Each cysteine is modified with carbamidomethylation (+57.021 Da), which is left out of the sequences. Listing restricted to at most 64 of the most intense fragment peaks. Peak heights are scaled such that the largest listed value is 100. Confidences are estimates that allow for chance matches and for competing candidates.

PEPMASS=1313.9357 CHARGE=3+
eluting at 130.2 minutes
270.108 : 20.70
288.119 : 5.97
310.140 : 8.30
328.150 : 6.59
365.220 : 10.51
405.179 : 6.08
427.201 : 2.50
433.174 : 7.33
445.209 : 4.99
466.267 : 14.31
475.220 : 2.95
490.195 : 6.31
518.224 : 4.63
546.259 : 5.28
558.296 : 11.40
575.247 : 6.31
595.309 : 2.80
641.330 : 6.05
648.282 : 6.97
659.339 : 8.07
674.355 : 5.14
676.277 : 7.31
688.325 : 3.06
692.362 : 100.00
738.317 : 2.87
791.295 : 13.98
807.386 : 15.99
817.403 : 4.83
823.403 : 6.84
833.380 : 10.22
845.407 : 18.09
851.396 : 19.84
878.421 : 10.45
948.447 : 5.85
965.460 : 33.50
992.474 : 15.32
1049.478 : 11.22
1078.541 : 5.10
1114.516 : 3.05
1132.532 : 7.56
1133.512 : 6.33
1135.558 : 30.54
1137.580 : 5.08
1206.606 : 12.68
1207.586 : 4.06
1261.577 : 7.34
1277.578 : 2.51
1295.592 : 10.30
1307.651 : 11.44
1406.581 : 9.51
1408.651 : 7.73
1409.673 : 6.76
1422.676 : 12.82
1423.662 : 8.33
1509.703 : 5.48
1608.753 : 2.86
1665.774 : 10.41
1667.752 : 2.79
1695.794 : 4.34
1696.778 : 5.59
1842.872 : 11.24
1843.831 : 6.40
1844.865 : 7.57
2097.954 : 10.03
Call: YLGPFSGEPPSYLTGEFPGDYGWDTAGLSADPETFAK (99%)
Formula: C183H251N39O59 | Theoretical neutral mass: 3938.7839 Da | Error: +0.3 ppm | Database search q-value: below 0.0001 | Measured neutral mass: 3938.785 Da | Residues whose order the peaks leave open: Y1-E8, P10-S11, L13-E16, P18-Y21, F35-K37
Fragment annotation: 270.11 internal PGD | 288.12 internal TGE | 310.14 internal PET-18 | 328.15 internal PET | 365.22 y3 | 433.17 internal PGDY | 445.21 internal PPSY | 466.27 y4 | 475.22 internal PETF | 490.20 internal PGDYG | 518.22 internal PFSGE | 546.26 internal PETFA | 558.30 internal PPSYL | 595.31 y5 | 659.34 internal PPSYLT | 674.36 y6-18 | 676.28 internal PGDYGW | 692.36 y6 | 807.39 y7 | 823.40 a8 | 851.40 b8 | 878.42 y8 | 948.45 b9 | 965.46 y9 | 1049.48 y20^2 | 1078.54 y10 | 1114.52 b11-18 | 1132.53 b11 | 1135.56 y11 | 1206.61 y12 | 1277.58 b12-18 | 1295.59 b12 | 1307.65 y13 | 1422.68 y14 | 1608.75 y15 | 1665.77 y16 | 1695.79 b16 | 1842.87 b17 | 2097.95 y20

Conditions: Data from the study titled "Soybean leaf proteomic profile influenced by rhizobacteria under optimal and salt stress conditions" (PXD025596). The biological material was derived from Glycine max. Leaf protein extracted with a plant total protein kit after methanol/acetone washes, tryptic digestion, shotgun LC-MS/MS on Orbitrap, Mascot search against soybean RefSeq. Sample conditions: material: leaf; setting: growth chamber, vermiculite; time: 28 days after planting. Digestion protease: trypsin. Spectrometer: Q Exactive HF.